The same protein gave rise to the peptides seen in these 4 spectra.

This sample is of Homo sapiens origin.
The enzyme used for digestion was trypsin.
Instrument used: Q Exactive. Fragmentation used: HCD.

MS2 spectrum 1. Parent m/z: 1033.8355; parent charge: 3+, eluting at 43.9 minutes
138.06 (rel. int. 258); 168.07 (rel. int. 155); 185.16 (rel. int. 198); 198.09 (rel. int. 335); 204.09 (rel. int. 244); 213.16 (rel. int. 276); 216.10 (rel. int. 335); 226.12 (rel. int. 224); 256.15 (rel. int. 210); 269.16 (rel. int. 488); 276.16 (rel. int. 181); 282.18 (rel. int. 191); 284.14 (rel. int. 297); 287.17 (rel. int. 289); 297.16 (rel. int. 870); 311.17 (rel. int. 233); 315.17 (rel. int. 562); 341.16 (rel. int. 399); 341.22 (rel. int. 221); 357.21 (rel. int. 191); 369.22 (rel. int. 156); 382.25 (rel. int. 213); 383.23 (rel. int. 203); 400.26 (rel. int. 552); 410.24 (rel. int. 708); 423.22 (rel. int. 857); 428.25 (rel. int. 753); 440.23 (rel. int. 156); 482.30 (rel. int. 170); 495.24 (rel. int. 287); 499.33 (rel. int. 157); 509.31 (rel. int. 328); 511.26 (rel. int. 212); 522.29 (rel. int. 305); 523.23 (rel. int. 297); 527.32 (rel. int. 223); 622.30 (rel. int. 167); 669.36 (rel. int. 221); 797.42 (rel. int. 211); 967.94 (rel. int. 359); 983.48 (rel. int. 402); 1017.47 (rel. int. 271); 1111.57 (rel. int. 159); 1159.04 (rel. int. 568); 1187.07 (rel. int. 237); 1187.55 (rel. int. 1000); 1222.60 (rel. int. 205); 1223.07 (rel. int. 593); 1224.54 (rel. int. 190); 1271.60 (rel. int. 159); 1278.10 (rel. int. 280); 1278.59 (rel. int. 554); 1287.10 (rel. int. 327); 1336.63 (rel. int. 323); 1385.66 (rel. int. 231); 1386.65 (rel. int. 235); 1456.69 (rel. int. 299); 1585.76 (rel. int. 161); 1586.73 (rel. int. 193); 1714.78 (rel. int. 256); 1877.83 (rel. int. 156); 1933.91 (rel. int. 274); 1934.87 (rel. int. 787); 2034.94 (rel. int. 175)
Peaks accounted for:
1187.55	y20(2+)
297.16	b4-18
423.22	y3
1934.87	y16
428.25	b5
410.24	b5-18
1223.07	y21(2+)
1159.04	y19(2+)
315.17	b4
1278.59	y22-17(2+)
400.26	a5
983.48	y8
341.16	GPW internal
967.94	y16(2+)
198.09	b3-18
216.10	b3
509.31	b6-18
1287.10	y22(2+)
1336.63	y23(2+)
522.29	y4
1456.69	y12
287.17	a4
1278.10	y22-18(2+)
213.16	VL internal
1017.47	y17(2+)
1714.78	y14
1386.65	y11 iso1
1385.66	y11
226.12	AGP internal
527.32	b6
669.36	y5
341.22	LVQ internal
797.42	y6
185.16	VL-28 internal
357.21	GSVL internal
276.16	y2
1585.76	y13
1111.57	y9
1271.60	y10
499.33	a6
440.23	GPWV internal
1877.83	y15
Likeliest peptide: AGSVLVQAGPWVGYEQ[Deamidated]ANC[Carbamidomethyl]KGEQFVFEK (very likely, 95%)

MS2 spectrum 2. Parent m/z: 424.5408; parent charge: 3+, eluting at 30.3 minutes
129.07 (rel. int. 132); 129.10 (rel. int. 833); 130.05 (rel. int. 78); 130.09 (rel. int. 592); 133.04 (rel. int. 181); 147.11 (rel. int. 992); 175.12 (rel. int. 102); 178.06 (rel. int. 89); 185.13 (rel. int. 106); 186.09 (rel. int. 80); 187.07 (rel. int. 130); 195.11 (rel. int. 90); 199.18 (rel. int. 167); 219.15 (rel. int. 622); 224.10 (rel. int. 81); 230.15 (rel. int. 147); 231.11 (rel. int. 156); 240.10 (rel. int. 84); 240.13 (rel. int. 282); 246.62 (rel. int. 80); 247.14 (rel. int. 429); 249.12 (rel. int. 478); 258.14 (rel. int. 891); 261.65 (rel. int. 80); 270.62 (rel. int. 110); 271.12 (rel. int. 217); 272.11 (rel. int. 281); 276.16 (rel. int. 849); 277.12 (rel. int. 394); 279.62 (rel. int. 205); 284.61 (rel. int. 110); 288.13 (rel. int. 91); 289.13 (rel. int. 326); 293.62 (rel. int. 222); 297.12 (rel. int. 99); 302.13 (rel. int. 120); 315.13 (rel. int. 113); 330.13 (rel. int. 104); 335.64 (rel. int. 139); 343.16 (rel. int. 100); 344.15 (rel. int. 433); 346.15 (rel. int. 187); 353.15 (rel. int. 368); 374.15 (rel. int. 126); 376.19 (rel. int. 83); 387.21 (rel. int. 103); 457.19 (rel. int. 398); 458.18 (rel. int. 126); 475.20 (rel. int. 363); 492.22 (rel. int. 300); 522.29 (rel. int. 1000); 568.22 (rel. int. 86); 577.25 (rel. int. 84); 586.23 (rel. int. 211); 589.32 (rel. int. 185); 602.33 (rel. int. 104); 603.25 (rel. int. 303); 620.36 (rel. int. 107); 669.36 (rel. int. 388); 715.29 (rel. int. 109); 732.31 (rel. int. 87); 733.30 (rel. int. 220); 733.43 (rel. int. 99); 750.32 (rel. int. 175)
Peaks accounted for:
522.29	y4
147.11	y1
258.14	y2-18
276.16	y2
129.10	y1-18
219.15	FV-28 internal
130.09	y1-17
249.12	FE-28 internal
247.14	FV internal
457.19	b4-18
277.12	FE internal
669.36	y5
475.20	b4
289.13	b2
603.25	b5
272.11	b2-17
293.62	b5-17(2+)
733.30	b6-17
271.12	b2-18
586.23	b5-17
346.15	b3
133.04	a1
750.32	b6
187.07	GE internal
302.13	b5(2+)
315.13	GEQ internal
297.12	GEQ-18 internal
732.31	b6-18
376.19	VFE internal
261.65	y4(2+)
Likeliest peptide: C[Carbamidomethyl]KGEQFVFEK (near certain, 99%)

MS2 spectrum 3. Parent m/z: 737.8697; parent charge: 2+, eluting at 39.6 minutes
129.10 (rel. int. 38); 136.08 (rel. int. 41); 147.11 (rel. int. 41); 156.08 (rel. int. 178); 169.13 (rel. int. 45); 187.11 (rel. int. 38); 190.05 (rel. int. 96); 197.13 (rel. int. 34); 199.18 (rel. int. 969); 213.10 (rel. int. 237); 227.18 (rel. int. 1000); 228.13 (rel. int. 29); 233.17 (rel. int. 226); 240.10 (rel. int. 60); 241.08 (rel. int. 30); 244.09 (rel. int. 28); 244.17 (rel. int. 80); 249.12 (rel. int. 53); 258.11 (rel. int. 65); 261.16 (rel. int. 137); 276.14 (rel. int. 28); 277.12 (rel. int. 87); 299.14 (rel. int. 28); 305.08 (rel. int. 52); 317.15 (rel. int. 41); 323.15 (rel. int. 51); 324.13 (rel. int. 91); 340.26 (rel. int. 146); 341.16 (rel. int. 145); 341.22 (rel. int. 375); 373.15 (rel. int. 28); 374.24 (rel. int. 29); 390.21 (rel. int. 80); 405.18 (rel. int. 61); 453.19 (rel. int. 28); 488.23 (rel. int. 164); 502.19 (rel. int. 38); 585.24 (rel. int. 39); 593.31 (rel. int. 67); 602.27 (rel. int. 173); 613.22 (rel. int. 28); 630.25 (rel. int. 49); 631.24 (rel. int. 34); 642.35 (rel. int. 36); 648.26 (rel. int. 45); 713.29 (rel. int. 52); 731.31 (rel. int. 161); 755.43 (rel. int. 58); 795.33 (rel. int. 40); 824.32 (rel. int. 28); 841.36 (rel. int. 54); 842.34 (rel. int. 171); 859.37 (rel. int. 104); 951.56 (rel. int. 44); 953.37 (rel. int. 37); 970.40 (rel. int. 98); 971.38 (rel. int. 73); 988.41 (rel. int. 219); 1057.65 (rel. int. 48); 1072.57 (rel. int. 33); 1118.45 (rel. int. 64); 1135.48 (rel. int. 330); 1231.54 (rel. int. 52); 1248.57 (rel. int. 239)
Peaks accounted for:
227.18	b2
199.18	a2
1135.48	y9
1248.57	y10
213.10	y2
233.17	IF-28 internal
988.41	y8
156.08	y1
602.27	y5
842.34	y7-17
488.23	y4
731.31	y6
340.26	b3
341.16	y3
261.16	IF internal
859.37	y7
970.40	y8-18
324.13	y3-17
277.12	FE internal
390.21	IFE internal
971.38	y8-17
258.11	EQ internal
1118.45	y9-17
405.18	FEQ internal
240.10	EQ-18 internal
841.36	y7-18
249.12	FE-28 internal
1231.54	y10-17
323.15	y3-18
585.24	y5-17
374.24	IIF internal
276.14	FQ internal
244.09	EN internal
Likeliest peptide: IIIFEQENFQGH (near certain, 99%)

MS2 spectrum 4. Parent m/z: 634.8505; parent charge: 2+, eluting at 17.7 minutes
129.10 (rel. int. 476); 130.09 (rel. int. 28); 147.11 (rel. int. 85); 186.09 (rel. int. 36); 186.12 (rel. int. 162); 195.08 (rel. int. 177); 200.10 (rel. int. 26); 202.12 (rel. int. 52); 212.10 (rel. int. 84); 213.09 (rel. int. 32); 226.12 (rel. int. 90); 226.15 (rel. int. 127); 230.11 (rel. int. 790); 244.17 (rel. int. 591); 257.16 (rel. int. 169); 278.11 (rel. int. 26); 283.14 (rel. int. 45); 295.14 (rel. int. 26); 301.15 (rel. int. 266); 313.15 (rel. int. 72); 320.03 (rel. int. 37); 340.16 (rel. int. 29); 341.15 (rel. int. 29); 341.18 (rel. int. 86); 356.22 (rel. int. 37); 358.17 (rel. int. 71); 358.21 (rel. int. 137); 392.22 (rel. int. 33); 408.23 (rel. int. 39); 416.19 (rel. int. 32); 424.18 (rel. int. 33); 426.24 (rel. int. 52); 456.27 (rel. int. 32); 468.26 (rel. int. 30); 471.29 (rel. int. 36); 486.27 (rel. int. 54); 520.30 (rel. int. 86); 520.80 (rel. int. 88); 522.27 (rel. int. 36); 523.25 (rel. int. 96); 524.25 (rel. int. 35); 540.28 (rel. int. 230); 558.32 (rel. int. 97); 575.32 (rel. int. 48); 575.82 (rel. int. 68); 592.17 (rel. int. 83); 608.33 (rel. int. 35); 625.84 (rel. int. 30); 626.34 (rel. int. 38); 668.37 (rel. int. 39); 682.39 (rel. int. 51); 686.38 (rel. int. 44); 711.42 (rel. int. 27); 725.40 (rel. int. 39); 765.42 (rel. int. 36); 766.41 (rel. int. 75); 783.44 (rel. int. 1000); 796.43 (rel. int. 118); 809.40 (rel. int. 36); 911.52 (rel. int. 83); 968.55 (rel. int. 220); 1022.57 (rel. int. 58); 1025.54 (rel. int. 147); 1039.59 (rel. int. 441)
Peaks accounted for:
783.44	y7
230.11	b2
244.17	y2
129.10	y1-18
1039.59	y10
301.15	b3
540.28	PQSLN internal
968.55	y9
257.16	AGK internal
186.12	GK internal
1025.54	b10
358.21	y3
226.15	y2-18
558.32	y5
226.12	PQ internal
520.80	y10(2+) iso1
341.18	y3-17
520.30	y10(2+)
147.11	y1
212.10	b2-18
766.41	y7-17
313.15	PQS internal
358.17	b4
575.82	y11-17(2+)
1022.57	y10-17
486.27	b5
426.24	PQSL internal
202.12	a2
575.32	y11-18(2+)
283.14	b3-18
686.38	y6
668.37	y6-18
626.34	precursor-17(2+)
765.42	y7-18
471.29	y4
392.22	y7(2+)
213.09	b2-17
456.27	y8(2+)
468.26	b5-18
625.84	precursor-18(2+)
340.16	b4-18
341.15	b4-17
130.09	y1-17
295.14	PQS-18 internal
200.10	QA internal
Likeliest peptide: TQAGKPQSLNPK (near certain, 99%)

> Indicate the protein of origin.
Beta-crystallin B2 (CRYBB2, P43320).

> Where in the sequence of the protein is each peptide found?
TQAGKPQSLNPK (7-18), IIIFEQENFQGH (19-30), AGSVLVQAGPWVGYEQANCKGEQFVFEK (49-76), CKGEQFVFEK (67-76).

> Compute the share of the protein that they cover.
The protein has 205 residues and they cover 52 of them (25%).